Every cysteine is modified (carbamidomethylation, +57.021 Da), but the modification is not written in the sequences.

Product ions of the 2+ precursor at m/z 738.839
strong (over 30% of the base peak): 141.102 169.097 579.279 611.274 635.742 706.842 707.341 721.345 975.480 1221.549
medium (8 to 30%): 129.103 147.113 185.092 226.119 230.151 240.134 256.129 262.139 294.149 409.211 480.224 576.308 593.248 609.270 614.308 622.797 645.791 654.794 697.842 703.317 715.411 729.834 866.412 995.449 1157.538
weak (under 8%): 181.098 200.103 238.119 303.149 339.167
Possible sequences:
1. APSPEEKEEWM(+15.99)K (prob. 0.99)
PTMs: oxidation on M11; Chemical formula: C64H97N15O23S; Intensity explained: 71%; Protein match: Cytohesin-3 (CYTH3, O43739); Protein positions: 363-374; Taxon: Homo sapiens; Precursor neutral mass: 1475.663 Da; Order not fixed by the main ion series: P4-E5, K7-E8
Annotation: 129.103 is y1-H2O, 141.102 is a2, 147.113 is y1, 169.097 is b2, 185.092 is int PS, 230.151 is y2-CH4SO, 238.119 is b3-H2O, 256.129 is b3, 294.149 is y2, 480.224 is y3, 593.248 is b6-H2O, 609.270 is y4, 611.274 is b6, 622.797 is y10-CH4SO²⁺, 645.791 is y10-H2O²⁺, 654.794 is y10²⁺, 703.317 is y11²⁺, 706.842 is prec-CH4SO²⁺, 707.341 is prec-CH4SO²⁺ iso1, 721.345 is b7-H2O, 729.834 is prec-H2O²⁺, 866.412 is y6, 995.449 is y7, 1221.549 is y9

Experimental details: The sample originates from Homo sapiens. The peptide ions were fragmented by HCD.